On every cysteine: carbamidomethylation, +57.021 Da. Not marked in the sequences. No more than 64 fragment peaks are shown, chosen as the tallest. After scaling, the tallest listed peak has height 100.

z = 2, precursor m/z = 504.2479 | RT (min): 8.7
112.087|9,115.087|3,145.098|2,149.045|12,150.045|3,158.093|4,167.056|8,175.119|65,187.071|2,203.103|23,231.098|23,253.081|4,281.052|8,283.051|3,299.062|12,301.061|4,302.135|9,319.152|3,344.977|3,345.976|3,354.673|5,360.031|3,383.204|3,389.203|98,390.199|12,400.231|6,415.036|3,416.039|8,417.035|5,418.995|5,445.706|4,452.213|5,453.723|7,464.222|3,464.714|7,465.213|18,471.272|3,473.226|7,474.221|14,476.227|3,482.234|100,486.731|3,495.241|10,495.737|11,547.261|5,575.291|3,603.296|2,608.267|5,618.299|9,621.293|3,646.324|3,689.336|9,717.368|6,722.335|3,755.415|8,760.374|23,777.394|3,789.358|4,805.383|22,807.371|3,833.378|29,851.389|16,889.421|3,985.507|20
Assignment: no reliable match

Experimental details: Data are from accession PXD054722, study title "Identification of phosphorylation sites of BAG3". Sample: Homo sapiens. Conditions of this sample: strain: HEK293; material: cells; genotype: BAG3-FLAG + empty Myc vector; extract: anti-FLAG immunoprecipitate, BAG3 gel band, trypsin digest. Protease: trypsin. Measured on Q Exactive (HCD).